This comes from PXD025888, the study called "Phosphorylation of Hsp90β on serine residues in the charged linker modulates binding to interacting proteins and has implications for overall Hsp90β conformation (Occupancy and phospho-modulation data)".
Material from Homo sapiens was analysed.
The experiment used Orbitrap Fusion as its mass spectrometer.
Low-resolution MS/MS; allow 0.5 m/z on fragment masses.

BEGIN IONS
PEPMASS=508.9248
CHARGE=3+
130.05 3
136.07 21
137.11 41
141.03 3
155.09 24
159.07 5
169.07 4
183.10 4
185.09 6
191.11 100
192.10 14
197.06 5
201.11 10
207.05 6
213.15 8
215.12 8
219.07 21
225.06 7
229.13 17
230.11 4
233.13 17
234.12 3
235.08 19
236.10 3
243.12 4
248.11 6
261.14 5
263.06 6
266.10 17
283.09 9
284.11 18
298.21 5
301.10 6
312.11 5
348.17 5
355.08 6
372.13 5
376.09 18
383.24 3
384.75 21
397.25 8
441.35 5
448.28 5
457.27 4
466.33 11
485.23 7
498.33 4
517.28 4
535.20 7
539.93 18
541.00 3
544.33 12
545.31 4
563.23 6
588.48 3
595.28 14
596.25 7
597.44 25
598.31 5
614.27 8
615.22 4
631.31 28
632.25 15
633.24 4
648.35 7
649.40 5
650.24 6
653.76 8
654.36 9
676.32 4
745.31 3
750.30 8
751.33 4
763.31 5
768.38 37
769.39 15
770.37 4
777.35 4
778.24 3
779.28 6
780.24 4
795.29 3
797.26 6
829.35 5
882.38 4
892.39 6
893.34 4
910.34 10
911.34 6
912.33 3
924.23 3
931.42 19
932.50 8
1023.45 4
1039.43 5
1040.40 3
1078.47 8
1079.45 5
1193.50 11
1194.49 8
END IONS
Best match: AFLDFYHSFLEK[+8.0142]
Certainty: 99%
PTMs: a heavy SILAC label on K12 | Matched intensity: 55% | Backbone bonds with an ion: 10 of 11 | From protein: Rho guanine nucleotide exchange factor 1 (ARHGEF1, Q92888) | Residues: 95-106 | Species: Homo sapiens | Precursor neutral mass: 1523.753 Da | Order taken from the database: A1-F2
What each peak is: y1 155.09, y2 284.11, y3 397.25, y4 544.33, y5 631.31, y6 768.38, y6++ 384.75, y7 931.42, y7++ 466.33, y8 1078.47, y8++ 539.93, y9 1193.50, y9++ 597.44, y10++ 653.76, b2 219.07, y1-H2O 137.11, y2-H2O 266.10, y5-NH3 614.27, b2-H2O 201.11, a2 191.11, immonium Y 136.07, y4 13C 545.31, y5-NH3 13C 615.22, y5 13C 632.25, y6 13C 769.39, y7 13C 932.50, y8 13C 1079.45, y9 13C 1194.49